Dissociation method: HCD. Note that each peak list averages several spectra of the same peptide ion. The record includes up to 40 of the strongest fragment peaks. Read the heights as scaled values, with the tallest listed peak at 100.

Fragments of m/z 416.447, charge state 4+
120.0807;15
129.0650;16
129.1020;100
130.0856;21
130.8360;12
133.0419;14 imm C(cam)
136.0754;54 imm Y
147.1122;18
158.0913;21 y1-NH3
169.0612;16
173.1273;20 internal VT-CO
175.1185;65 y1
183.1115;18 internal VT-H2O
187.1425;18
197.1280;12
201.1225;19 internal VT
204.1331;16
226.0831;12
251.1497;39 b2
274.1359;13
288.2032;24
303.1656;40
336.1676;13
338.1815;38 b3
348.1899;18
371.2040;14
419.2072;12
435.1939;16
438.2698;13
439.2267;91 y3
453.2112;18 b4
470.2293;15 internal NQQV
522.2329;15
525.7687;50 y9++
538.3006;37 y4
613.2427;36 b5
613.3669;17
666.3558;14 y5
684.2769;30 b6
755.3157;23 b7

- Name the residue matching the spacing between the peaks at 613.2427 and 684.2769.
  Observed difference: 71.0342. Matching residue: alanine (A). Residue mass: 71.0371.

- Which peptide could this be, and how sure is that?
  #1 IHSDC[+57.0215]AANQQVTYR - 0.99

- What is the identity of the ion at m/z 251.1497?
  At m/z 251.1497 the ion is b2, which denotes the first 2 residues (IH), charge 1+.